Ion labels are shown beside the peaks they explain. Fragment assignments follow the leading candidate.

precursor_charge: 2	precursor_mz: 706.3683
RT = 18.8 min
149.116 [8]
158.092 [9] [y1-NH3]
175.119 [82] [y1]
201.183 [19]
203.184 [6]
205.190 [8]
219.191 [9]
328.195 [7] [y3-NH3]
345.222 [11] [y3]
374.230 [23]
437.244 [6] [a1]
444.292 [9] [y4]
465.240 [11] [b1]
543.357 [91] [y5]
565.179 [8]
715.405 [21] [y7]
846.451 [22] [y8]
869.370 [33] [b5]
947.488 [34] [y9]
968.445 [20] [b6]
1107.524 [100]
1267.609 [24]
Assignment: [+304.2054]-C[+57.0215]TMGDVVAVR
Confidence in the match: almost certain
Other contenders: n/a
Calculated monoisotopic mass: 1410.7266 Da
Error: -3.2 ppm
Explained intensity: 64%
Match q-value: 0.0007
Precursor neutral mass: 1410.722 Da
Order not shown by the fragments: G4-D5, A8-V9

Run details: The proteins were cleaved with trypsin. Instrument of acquisition: Q Exactive.